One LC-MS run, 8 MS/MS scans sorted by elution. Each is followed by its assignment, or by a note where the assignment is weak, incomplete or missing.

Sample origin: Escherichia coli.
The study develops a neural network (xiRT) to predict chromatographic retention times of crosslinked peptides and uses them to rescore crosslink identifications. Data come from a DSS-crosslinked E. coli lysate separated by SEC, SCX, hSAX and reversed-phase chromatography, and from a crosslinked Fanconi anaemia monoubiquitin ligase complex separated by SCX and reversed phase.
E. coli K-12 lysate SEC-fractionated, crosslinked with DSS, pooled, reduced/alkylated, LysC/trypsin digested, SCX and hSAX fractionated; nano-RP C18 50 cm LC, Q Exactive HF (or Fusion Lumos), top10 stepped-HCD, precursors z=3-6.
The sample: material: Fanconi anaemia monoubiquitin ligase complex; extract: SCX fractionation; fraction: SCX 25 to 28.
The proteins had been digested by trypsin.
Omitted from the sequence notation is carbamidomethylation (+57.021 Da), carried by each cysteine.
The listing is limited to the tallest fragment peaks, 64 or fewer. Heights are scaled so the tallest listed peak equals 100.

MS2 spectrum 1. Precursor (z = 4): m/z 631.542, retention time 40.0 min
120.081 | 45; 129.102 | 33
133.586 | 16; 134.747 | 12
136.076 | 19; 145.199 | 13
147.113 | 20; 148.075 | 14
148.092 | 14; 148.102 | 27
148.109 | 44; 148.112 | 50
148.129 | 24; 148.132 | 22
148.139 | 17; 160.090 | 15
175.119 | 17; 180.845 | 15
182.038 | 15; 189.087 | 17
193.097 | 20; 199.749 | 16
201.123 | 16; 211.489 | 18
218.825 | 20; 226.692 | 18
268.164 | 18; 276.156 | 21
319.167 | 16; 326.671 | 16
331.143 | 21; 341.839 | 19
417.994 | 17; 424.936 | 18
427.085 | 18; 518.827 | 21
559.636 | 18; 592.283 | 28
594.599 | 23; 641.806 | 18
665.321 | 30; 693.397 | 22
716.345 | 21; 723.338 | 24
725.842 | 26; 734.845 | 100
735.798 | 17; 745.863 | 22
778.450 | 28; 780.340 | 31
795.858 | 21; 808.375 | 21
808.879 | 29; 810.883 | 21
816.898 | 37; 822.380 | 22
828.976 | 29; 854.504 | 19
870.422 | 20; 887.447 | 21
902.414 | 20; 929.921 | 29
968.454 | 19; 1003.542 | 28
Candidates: {"SYRGQETLDRFDFQDLM[Oxidation]EEK": "90%"}
Mods: oxidation on M17; Bonds covered: 8 of 19; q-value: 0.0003
Ion assignments: b12²⁺ (734.85) | imm(F) (120.08) | y1-H2O (129.10) | y6 (780.34) | y5 (665.32) | b15²⁺ (929.92) | b13²⁺+i (808.88) | b5 (592.28) | b12-H2O²⁺ (725.84) | b7 (822.38) | y2 (276.16) | y6-CH4SO (716.35) | b13²⁺ (808.38) | y1 (147.11) | imm(Y) (136.08)

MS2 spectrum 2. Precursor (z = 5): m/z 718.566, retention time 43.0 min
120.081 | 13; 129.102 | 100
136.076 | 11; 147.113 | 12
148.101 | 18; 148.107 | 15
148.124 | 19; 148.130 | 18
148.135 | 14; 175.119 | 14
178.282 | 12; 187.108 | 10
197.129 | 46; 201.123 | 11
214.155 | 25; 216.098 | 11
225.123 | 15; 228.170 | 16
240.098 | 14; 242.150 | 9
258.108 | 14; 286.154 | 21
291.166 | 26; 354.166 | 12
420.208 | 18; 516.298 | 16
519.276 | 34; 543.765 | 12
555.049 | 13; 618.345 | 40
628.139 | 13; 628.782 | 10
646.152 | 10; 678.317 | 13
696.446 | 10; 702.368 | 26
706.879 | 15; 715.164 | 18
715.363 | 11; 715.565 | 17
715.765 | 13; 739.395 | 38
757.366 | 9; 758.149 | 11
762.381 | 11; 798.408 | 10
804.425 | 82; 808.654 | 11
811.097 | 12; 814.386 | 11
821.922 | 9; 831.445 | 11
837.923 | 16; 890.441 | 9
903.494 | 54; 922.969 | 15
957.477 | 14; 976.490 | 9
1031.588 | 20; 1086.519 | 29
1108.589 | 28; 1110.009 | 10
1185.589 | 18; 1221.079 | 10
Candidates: {"QLEQEQM[Oxidation]KQDVPSFRPGDTVEVKVWVVEGSK": "90%"}
Mods: oxidation on M7; Bonds covered: 10 of 30; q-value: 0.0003
Ion assignments: y1-H2O (129.10) | y7 (804.43) | y8 (903.49) | internal-VP (197.13) | y6 (618.35) | y20³⁺ (739.40) | y5 (519.28) | y20²⁺ (1108.59) | y3 (291.17) | a2 (214.16) | internal-VW (286.15) | y9 (1031.59) | y4 (420.21) | prec-NH3⁵⁺ (715.16) | prec-NH3⁵⁺+2i (715.57) | internal-VK (228.17) | y9²⁺ (516.30) | b2-NH3 (225.12) | internal-EQ (258.11) | internal-EQ-H2O (240.10) | imm(F) (120.08) | b11-H2O²⁺ (678.32) | prec-NH3⁵⁺+3i (715.77) | b3-NH3 (354.17) | y1 (147.11) | prec-NH3⁵⁺+i (715.36) | internal-TV (201.12) | b21-H2O²⁺ (1221.08) | b10-H2O²⁺ (628.78) | b2 (242.15)

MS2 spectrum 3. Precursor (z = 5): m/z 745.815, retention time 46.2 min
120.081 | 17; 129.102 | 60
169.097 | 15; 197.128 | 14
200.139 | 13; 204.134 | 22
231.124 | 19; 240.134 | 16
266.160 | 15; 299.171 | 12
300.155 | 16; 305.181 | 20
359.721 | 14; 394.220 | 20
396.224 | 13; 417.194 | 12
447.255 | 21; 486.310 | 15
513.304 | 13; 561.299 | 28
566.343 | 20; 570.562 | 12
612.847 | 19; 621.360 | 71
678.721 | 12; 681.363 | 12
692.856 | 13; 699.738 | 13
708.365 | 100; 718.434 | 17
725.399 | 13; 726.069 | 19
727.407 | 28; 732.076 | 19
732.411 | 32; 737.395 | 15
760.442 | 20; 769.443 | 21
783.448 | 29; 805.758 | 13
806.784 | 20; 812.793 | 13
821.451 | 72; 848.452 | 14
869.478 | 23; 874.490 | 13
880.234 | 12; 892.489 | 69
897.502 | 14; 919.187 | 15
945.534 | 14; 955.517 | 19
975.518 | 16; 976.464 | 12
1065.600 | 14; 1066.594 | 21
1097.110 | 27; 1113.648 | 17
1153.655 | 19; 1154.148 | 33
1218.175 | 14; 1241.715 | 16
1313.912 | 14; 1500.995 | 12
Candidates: {"KHQKPVPALNQPGGIVEKEAAIQVSNVAIFNAATGK": "90%"}
Mods: none; Bonds covered: 16 of 35; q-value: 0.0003
Ion assignments: y7 (708.37) | y8 (821.45) | b11²⁺ (621.36) | y9 (892.49) | y1-H2O (129.10) | b22²⁺+i (1154.15) | b15²⁺ (783.45) | y6 (561.30) | b21²⁺ (1097.11) | y2 (204.13) | y5 (447.26) | b22³⁺ (769.44) | y3 (305.18) | b3 (394.22) | b22²⁺ (1153.66) | b11-NH3²⁺ (612.85) | b10 (1113.65) | imm(F) (120.08) | b6 (718.43) | b11 (1241.72) | b2 (266.16) | internal-PA (169.10) | internal-PV (197.13) | b6²⁺ (359.72) | b17²⁺ (897.50) | internal-PALN (396.22) | internal-ALN (299.17)

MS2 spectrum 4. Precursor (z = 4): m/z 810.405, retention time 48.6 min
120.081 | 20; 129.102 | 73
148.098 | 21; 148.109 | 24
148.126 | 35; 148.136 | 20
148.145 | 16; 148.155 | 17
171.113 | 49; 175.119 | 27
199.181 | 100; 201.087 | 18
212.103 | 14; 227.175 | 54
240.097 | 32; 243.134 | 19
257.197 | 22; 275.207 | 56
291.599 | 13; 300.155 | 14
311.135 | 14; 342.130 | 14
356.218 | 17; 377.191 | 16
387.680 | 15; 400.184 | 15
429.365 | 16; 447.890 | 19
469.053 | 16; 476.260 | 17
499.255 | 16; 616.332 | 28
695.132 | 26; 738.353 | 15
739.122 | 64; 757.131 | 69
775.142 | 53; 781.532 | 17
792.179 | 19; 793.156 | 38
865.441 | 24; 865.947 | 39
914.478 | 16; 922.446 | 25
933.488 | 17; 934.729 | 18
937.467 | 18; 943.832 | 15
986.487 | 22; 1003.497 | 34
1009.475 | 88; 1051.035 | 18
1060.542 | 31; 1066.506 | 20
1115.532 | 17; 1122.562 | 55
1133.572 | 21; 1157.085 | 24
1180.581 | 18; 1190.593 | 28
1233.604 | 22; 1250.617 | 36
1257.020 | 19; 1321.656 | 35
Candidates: {"LLEQEM[Oxidation]VNFLFEGKEVHIEGYTPEDKK": "90%"}
Mods: oxidation on M6; Bonds covered: 10 of 26; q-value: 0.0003
Ion assignments: a2 (199.18) | y1-H2O (129.10) | y2 (275.21) | b2 (227.18) | y15²⁺+i (865.95) | y17²⁺ (1003.50) | y20²⁺ (1190.59) | y5 (616.33) | y15²⁺ (865.44) | y2-H2O (257.20) | y19²⁺ (1133.57) | imm(F) (120.08) | y9 (1066.51) | y18-H2O²⁺ (1051.04) | y8 (937.47) | b3 (356.22) | y5-NH3²⁺ (300.16) | internal-PED (342.13)

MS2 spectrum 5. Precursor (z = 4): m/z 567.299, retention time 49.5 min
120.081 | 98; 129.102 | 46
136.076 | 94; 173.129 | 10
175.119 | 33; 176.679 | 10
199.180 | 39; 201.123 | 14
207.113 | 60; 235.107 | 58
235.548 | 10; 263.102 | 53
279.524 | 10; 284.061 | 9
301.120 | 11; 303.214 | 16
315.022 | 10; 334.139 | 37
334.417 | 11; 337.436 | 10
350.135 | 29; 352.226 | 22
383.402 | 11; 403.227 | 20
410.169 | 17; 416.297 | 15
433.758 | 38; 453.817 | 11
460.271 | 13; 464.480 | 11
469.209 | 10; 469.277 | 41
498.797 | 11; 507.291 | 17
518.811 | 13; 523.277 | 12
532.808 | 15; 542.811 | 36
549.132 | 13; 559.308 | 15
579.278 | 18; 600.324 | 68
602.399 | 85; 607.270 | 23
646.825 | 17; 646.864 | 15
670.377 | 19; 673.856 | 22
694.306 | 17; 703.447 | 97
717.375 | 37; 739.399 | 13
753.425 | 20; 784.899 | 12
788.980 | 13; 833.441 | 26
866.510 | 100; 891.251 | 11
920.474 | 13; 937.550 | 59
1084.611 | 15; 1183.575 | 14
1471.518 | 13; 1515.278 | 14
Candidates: {"LLKEEGYSFDFAYTSVLKR": "99%"}
Mods: none; Bonds covered: 12 of 18; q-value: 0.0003
Ion assignments: y7 (866.51) | imm(F) (120.08) | y6 (703.45) | imm(Y) (136.08) | y5 (602.40) | y10²⁺ (600.32) | internal-SF-CO (207.11) | y8 (937.55) | internal-SF (235.11) | internal-FD (263.10) | y8²⁺ (469.28) | a2 (199.18) | y7²⁺ (433.76) | internal-DFA (334.14) | y12²⁺ (717.38) | y9²⁺ (542.81) | y1 (175.12) | internal-EGY (350.14) | b7 (833.44) | y6²⁺ (352.23) | y11²⁺ (673.86) | b6 (670.38) | internal-FDF (410.17) | y2 (303.21) | y9 (1084.61) | y3 (416.30) | b8 (920.47) | y8-H2O²⁺ (460.27)

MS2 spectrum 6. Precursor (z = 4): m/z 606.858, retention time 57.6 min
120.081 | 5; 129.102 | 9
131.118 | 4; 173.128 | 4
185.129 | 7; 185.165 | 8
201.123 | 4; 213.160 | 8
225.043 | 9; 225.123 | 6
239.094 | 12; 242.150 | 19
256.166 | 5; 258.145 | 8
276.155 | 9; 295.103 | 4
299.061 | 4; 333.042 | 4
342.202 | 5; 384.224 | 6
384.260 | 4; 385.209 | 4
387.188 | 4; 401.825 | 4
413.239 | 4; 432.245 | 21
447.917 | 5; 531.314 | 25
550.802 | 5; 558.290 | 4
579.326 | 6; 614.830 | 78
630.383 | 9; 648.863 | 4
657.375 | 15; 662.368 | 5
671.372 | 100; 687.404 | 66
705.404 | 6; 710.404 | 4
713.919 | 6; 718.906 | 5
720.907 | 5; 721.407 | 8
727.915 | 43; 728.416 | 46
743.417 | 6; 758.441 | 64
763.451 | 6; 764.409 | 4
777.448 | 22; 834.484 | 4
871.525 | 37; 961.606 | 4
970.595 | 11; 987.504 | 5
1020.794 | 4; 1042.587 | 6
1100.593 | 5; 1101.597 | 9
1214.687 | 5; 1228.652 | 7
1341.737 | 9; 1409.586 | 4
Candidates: {"IQKESGKASLADIIVLAGVVGVEK": "99%"}
Mods: none; Bonds covered: 12 of 23; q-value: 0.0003
Ion assignments: b13²⁺ (671.37) | b12²⁺ (614.83) | y7 (687.40) | y8 (758.44) | b14²⁺+i (728.42) | b14²⁺ (727.92) | y9 (871.53) | y5 (531.31) | b15²⁺ (777.45) | y4 (432.25) | b2 (242.15) | y10 (970.60) | y1-H2O (129.10) | b13 (1341.74) | y6 (630.38) | y2 (276.16) | internal-IV-CO (185.17) | internal-IV (213.16) | y2-H2O (258.15) | internal-LA (185.13) | b12 (1228.65) | b2-NH3 (225.12) | b10 (1042.59) | internal-DII (342.20) | b13-H2O²⁺ (662.37) | b14-H2O²⁺ (718.91) | b13³⁺ (447.92) | internal-GVV (256.17) | internal-SLAD (387.19) | internal-VGVE (385.21) | internal-LADI (413.24) | internal-SL (201.12) | internal-SL-CO (173.13)

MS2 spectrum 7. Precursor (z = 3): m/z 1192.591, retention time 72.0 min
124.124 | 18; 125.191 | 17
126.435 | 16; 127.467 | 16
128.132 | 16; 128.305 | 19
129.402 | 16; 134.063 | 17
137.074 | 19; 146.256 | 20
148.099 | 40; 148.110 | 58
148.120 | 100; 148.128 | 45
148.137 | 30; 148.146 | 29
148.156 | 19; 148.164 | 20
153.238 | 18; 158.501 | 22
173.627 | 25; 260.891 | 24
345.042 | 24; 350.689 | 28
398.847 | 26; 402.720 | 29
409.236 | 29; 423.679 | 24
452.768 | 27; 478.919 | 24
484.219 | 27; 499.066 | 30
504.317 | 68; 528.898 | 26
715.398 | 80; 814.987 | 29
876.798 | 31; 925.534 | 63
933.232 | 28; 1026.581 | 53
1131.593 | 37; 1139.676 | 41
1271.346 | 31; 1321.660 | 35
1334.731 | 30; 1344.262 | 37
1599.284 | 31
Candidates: {"IGNEKCPVVDTWWQTETGGFMITPLPGATELK": "60%"}
Ion assignments: y7 (715.40) | y9 (925.53) | y10 (1026.58) | y11 (1139.68)

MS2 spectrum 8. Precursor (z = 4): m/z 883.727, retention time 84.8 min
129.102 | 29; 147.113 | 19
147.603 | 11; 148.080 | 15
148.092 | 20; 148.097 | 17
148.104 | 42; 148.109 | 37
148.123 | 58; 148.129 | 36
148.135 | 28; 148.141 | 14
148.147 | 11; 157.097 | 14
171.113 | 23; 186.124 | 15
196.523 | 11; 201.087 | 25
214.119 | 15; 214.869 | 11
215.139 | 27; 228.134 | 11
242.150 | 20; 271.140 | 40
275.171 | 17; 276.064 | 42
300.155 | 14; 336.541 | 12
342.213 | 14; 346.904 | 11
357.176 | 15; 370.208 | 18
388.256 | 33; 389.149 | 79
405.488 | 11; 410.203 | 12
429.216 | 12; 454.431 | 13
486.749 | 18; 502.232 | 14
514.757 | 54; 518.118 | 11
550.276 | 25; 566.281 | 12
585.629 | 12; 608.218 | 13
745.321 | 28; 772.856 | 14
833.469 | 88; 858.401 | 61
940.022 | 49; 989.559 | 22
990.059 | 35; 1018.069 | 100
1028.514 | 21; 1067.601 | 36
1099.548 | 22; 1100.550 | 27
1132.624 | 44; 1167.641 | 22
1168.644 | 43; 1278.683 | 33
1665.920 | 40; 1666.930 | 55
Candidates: {"CDLIADGIIGAVAEVGVNVPVVVRLEGNNAELGAK": "90%"}
Mods: only the fixed ones; Bonds covered: 16 of 34; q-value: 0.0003
Ion assignments: y20²⁺ (1018.07) | y16²⁺ (833.47) | b3 (389.15) | b8 (858.40) | y16+i (1666.93) | y18²⁺ (940.02) | b2 (276.06) | internal-GVN (271.14) | y16 (1665.92) | y21²⁺ (1067.60) | y19²⁺+i (990.06) | y4 (388.26) | y1-H2O (129.10) | b7 (745.32) | b11+i (1100.55) | y23²⁺ (1167.64) | b11 (1099.55) | y19²⁺ (989.56) | b10 (1028.51) | internal-IGA (242.15) | y1 (147.11) | internal-VGVN (370.21) | y3 (275.17) | internal-IADG (357.18) | internal-IAD (300.16) | b4 (502.23) | internal-GAV (228.13)